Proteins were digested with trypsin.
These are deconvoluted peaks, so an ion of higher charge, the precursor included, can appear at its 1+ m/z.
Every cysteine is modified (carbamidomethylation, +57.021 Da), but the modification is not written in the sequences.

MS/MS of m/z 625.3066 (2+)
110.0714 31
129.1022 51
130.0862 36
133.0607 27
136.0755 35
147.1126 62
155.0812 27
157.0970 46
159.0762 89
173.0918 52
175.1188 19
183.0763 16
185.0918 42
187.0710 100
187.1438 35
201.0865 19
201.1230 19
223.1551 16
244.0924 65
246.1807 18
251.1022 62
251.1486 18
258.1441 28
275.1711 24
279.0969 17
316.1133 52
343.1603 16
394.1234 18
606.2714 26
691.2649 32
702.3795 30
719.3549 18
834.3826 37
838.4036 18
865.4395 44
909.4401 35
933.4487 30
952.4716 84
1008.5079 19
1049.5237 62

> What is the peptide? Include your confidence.
EAPSYNNDLVK 0.99

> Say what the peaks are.
129.10 [y1-H2O], 130.09 [y1-NH3], 136.08 [immonium Y], 147.11 [y1], 173.09 [a2], 183.08 [b2-H2O], 201.09 [b2], 246.18 [y2], 343.16 [internal NDL], 691.26 [internal PSYNND], 702.38 [y6], 865.44 [y7], 952.47 [y8], 1049.52 [y9]

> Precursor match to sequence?
m/z calculated: 625.3066. Resulting error: 0.0 ppm.